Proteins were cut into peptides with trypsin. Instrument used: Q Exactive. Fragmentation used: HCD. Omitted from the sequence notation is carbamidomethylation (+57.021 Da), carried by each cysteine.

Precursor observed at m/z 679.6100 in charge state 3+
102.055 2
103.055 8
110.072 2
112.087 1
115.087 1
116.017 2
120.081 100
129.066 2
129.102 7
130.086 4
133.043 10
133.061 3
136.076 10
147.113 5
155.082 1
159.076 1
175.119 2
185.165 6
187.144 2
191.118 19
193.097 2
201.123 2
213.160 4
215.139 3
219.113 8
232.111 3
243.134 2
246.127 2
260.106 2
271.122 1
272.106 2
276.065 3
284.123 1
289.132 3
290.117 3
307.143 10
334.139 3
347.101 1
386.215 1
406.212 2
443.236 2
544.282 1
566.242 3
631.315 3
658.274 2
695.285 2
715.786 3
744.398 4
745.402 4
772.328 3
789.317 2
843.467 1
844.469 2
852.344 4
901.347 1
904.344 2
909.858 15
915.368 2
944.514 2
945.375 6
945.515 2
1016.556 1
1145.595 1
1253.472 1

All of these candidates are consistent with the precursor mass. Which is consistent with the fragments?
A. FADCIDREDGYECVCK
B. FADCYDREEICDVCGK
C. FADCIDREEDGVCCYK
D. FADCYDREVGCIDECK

The peptide is FADCIDREDGYECVCK (A). Matched b and y ions: 14 for A, 7 for B, 10 for C and 8 for D.

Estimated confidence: secure, 99%
Peak assignments:
102.06 imm. E
112.09 imm. R-NH3
120.08 imm. F
129.10 y1-H2O
130.09 y1-NH3
133.04 imm. C(cam)
136.08 imm. Y
147.11 y1
191.12 a2
219.11 b2
232.11 int(CV-CO)
260.11 int(CV)
276.07 int(DC)
289.13 y2-H2O
290.12 y2-NH3
307.14 y2
334.14 b3
347.10 int(ADC)
406.21 y3
566.24 y4
658.27 y10++
695.29 y5
715.79 y11++
772.33 y12++
852.34 y13++
901.35 y14-NH3++
909.86 y14++
915.37 y7
945.38 y15++
Likely also present: VLEATVISTGPGGR (2+, m/z 678.88): y1 175.12, b2 213.16, y4 386.22, y5 443.24, y6 544.28, y7 631.32, y8 744.40, y9 843.47, y10 944.51